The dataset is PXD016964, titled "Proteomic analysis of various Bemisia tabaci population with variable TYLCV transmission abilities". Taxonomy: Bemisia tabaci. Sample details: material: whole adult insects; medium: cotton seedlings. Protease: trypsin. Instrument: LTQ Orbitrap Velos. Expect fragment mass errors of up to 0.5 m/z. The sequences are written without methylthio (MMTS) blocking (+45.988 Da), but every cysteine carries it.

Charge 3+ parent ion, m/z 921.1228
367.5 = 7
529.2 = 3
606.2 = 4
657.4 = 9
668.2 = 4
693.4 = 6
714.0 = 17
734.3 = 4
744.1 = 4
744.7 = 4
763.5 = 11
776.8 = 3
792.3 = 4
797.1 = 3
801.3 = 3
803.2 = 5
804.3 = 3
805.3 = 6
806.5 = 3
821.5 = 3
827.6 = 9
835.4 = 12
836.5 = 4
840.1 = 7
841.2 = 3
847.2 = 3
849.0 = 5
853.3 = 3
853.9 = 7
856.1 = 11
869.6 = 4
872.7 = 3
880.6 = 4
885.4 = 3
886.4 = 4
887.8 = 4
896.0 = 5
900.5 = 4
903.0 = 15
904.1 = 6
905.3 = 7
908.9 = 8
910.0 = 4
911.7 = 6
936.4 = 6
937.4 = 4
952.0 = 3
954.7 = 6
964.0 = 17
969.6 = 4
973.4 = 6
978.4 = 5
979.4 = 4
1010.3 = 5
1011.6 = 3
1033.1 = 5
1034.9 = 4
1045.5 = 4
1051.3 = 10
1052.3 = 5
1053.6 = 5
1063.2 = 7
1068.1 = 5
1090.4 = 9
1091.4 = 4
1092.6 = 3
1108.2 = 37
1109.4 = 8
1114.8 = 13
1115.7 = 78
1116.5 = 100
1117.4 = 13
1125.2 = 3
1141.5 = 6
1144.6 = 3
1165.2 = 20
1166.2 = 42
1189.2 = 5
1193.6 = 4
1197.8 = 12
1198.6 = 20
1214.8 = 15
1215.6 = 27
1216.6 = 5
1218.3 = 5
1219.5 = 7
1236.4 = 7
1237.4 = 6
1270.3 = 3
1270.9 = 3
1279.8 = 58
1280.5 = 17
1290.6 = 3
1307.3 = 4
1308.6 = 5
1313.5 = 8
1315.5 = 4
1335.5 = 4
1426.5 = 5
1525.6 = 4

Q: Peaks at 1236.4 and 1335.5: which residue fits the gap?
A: Difference 99.1, in line with valine (V) (residue mass 99.1).

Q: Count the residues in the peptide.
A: Residue count: 24.

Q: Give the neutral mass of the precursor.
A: Mass (neutral) 2760.347 Da, computed as (m/z − 1.00728) × 3.

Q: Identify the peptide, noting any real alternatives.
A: {"IESEFKPYFTAIVQGDTPEEIYGK": 0.99}

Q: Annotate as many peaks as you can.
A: b5 at 606.2 | b11++ at 657.4 | y12++ at 668.2 | b12++ at 714.0 | b6 at 734.3 | b13++ at 763.5 | b14++ at 827.6 | y7 at 835.4 | y7 13C at 836.5 | b15++ at 856.1 | y8 at 936.4 | y8 13C at 937.4 | b17++ at 964.0 | y9 at 1051.3 | y9 13C at 1052.3 | y10-H2O at 1090.4 | y10 at 1108.2 | y10 13C at 1109.4 | b21++ at 1198.6 | y11 at 1236.4 | y11 13C at 1237.4 | b22++ at 1279.8 | b11 at 1313.5 | y12 at 1335.5 | b12 at 1426.5 | b13 at 1525.6

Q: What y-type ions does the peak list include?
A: y7, y8, y9, y10, y11 and y12.

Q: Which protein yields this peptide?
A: Disks large 1 tumor suppressor protein (BEMITA_LOCUS1942, A0A9P0A353), residues 467 to 490.